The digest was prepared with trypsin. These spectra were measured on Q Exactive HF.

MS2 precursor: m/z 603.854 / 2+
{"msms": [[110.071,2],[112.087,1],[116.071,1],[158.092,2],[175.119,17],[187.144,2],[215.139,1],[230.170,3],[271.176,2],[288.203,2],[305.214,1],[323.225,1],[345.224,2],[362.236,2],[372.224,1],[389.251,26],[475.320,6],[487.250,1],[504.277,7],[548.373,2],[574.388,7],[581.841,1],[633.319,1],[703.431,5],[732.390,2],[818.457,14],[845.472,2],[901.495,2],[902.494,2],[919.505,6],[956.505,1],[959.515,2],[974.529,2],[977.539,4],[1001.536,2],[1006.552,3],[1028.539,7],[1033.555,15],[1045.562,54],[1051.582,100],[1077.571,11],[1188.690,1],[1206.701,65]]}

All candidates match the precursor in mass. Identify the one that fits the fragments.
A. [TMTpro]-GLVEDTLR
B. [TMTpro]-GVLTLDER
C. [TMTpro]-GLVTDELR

A. Count of matched b and y ions: 13 for A, 5 for B and 9 for C.

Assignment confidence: almost certain, 99%
Fragment assignments:
p 1206.701
y_3 389.251
y_1 175.119
b_5 818.457
b_3 574.388
y_4 504.277
b_2 475.320
b_6 919.505
b_4 703.431
y_1-NH3 158.092
y_2 288.203
b_1 362.236
y_2-NH3 271.176
b_6-H2O 901.495
y_7 845.472
y_6 732.390
y_3-NH3 372.224
intact tag 305.214
y_5 633.319
y_4-NH3 487.250
Imm-R-NH3 112.087